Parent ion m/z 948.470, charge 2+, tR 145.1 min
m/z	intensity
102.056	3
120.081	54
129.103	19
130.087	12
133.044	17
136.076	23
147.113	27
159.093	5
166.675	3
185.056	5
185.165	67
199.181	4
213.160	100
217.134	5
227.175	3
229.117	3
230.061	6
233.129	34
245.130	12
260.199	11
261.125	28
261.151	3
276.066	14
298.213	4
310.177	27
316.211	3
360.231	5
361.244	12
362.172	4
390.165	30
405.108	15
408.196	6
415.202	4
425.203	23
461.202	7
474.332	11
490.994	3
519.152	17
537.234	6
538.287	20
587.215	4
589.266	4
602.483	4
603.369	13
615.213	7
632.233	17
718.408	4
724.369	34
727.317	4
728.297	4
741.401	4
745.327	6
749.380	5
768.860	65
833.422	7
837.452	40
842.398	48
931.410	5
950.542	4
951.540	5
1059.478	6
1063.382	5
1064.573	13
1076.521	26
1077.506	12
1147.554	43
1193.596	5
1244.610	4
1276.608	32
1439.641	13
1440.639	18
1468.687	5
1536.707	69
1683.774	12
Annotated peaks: E immonium 102.056; F immonium 120.081; y1-H2O+ 129.103; y1-NH3+ 130.087; Y immonium 136.076; y1+ 147.113; a2+ 185.165; b2+ 213.160; int(FP-CO) 217.134; int(PY-CO) 233.129; int(FP) 245.130; y2+ 260.199; int(PY) 261.125; b3+ 360.231; y3+ 361.244; int(PYE) 390.165; int(FPY) 408.196; int(PYEA) 461.202; y4+ 474.332; int(FPYE) 537.234; int(PYEAQ) 589.266; y5+ 603.369; y6+ 718.408; b6+ 749.380; y13++ 768.860; y7+ 833.422; y14++ 842.398; y8-NH3+ 931.410; y9-NH3+ 1059.478; y9+ 1076.521; y10+ 1147.554; y11+ 1276.608; y12+ 1439.641; y12+ isotope 1440.639; y13+ 1536.707; y14+ 1683.774
Plausible peptides:
  VIFPYEAQN[Deamidated]DDELTIK 0.80
  VIFPYEAQ[Deamidated]NDDELTIK 0.20
Protein match: SH3 domain-containing kinase-binding protein 1 (SH3KBP1, Q96B97) | Precursor neutral mass: 1894.925 Da

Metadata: The sample comes from Homo sapiens. The sample: material: cell line. Proteolytic enzyme: trypsin. Fragmentation was carried out by HCD.